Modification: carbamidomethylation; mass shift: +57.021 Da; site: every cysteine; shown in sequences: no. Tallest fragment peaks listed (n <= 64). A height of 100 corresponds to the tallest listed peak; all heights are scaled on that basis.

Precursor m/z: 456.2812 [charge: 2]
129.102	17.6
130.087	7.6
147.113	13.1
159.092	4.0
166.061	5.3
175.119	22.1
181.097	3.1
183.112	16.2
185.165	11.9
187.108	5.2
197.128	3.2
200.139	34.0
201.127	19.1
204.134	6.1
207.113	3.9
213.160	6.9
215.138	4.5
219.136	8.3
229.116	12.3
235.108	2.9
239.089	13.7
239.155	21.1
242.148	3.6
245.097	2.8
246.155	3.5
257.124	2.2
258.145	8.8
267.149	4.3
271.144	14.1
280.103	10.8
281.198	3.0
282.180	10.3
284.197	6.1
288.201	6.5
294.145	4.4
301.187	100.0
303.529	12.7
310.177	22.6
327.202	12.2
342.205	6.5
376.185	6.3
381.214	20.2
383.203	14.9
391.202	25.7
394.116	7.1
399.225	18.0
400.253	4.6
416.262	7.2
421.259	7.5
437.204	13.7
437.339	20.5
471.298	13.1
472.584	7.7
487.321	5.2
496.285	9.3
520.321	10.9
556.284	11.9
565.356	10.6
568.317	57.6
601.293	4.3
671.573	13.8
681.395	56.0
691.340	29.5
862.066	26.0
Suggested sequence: LDLVAVPGK [near certain, 99%]
Modifications: none; Monoisotopic mass: 910.5488 Da; Explained intensity: 21%; Bonds covered: 7 of 8; Protein: Uncharacterized protein (CHLRE_09g402256v5, A0A2K3DF50); Location: 632-640; Protein's organism: Chlamydomonas reinhardtii; Measured neutral mass: 910.548 Da; Order not fixed by the main ion series: L1-D2
Peak identities: 147.113 y1+; 204.134 y2+; 301.187 y3+; 400.253 y4+; 471.298 y5+; 229.116 b2+; 342.205 b3+; 129.102 y1-H2O+; 130.087 y1-NH3+; 187.108 y2-NH3+

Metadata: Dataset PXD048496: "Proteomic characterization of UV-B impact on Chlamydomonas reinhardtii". The sample is from Chlamydomonas reinhardtii. Sample details: material: cells, membrane-enriched pellet; treatment: control (UV-B blocked); time: 16 h; medium: High Salt Medium. The proteins underwent trypsin digestion. The peptides were measured on Q Exactive HF.